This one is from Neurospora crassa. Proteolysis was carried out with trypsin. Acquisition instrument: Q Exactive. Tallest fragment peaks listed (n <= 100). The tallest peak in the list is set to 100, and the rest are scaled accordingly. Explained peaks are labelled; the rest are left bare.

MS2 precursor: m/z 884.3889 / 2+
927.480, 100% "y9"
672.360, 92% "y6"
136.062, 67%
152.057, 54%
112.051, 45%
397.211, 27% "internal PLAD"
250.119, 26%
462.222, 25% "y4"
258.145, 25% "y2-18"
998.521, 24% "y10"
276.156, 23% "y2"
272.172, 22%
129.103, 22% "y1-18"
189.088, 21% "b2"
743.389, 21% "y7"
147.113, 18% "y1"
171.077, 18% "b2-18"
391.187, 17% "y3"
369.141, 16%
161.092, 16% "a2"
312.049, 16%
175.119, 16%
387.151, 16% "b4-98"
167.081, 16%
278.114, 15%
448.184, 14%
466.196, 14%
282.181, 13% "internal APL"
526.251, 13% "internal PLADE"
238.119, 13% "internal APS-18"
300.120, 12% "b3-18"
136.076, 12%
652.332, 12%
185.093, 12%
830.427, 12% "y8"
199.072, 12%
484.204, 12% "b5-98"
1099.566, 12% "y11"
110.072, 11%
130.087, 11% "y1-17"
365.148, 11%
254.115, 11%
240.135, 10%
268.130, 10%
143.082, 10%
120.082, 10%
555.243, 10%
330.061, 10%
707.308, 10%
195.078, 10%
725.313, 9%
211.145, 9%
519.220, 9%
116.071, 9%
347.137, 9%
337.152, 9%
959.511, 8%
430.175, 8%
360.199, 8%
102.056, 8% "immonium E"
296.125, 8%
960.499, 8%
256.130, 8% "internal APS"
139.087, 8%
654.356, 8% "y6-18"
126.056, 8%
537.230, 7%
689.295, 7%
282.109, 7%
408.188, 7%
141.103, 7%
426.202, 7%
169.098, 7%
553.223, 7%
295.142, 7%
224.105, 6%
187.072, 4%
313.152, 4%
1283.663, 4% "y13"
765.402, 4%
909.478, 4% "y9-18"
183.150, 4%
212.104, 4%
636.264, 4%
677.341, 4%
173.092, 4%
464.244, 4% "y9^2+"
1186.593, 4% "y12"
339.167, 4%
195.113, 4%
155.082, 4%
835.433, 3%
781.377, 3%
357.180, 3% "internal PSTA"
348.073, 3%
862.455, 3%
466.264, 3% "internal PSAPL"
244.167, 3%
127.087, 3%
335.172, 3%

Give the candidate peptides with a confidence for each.
STES(+79.97)PSTAPSAPLADEK (0.95)